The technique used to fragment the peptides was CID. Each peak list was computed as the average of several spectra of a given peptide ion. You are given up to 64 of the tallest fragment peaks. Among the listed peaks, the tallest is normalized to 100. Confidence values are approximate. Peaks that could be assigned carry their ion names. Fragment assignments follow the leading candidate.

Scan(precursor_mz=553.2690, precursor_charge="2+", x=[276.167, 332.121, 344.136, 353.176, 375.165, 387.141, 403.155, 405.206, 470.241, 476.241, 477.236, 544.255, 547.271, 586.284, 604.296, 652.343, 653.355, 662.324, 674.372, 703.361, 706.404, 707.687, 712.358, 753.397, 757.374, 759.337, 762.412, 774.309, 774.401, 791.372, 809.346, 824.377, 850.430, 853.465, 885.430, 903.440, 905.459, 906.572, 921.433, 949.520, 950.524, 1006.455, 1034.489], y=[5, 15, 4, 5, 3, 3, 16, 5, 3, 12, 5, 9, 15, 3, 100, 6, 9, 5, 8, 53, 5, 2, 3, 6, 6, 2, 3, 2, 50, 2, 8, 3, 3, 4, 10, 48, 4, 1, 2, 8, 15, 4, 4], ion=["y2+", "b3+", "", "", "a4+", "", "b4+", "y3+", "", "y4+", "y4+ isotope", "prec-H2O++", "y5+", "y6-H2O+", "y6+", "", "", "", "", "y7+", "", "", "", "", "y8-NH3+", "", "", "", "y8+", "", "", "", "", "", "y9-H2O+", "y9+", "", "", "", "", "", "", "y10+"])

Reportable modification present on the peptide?
The answer is no.

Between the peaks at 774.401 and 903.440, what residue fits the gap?
Difference 129.039, in line with glutamate (E) (residue mass 129.043).

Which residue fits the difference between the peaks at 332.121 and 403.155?
A residue mass of 71.037, that of alanine (A), matches the observed gap of 71.034.

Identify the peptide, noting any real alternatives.
AMEAVGAAETR
ID confidence: 0.99

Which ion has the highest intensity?
m/z: 604.296 | Ion: y6+ | Description: the last 6 residues (GAAETR), charge 1+

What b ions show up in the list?
b3 and b4.

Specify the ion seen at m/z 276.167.
m/z 276.167 corresponds to y2+, i.e. the last 2 residues (TR), charge 1+.